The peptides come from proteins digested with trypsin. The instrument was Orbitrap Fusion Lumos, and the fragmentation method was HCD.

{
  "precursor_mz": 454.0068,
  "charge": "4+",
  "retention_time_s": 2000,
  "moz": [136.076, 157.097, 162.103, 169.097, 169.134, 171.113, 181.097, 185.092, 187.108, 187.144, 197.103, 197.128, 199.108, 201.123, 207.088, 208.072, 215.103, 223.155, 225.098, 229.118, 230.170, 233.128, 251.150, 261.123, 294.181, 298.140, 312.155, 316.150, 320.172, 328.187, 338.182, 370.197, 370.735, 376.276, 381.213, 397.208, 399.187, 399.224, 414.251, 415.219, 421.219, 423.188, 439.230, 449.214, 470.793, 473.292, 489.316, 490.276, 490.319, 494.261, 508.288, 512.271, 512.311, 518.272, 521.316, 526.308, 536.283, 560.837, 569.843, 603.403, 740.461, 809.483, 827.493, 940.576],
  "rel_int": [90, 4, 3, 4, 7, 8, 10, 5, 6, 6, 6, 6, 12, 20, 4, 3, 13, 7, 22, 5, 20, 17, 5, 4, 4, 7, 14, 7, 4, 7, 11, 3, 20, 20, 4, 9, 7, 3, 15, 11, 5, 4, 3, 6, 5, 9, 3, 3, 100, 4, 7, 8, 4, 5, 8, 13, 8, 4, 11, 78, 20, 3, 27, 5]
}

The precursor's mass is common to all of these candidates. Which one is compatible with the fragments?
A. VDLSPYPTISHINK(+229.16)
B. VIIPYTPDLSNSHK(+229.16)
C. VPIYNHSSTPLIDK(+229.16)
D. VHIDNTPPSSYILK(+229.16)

It's A: VDLSPYPTISHINK(+229.16). The matched b and y ions number 15 for A, 1 for B, 2 for C and 2 for D.

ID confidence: very high, 99%
Peaks accounted for: immonium Y 136.076; SP-28 internal 157.097; PT-28 internal 171.113; PT-18 internal 181.097; SP internal 185.092; a(2) 187.108; SH-28 internal 197.103; PT internal 199.108; LS internal 201.123; SH-18 internal 207.088; b(2) 215.103; HI-28 internal 223.155; SH internal 225.098; DL internal 229.118; intact tag 230.170; PY-28 internal 233.128; HI internal 251.150; PY internal 261.123; DLS-18 internal 298.140; DLS internal 316.150; ISH-18 internal 320.172; b(3) 328.187; ISH internal 338.182; y(4)^2 370.735; y(1) 376.276; b(4)-18 397.208; PTIS internal 399.224; y(5)^2 414.251; b(4) 415.219; TISH internal 439.230; y(6)^2 470.793; y(2)-17 473.292; y(2) 490.319; b(5)-18 494.261; b(5) 512.271; y(7)-18^2 512.311; y(7)^2 521.316; PTISH internal 536.283; y(8)-18^2 560.837; y(8)^2 569.843; y(3) 603.403; y(4) 740.461; y(5)-18 809.483; y(5) 827.493; y(6) 940.576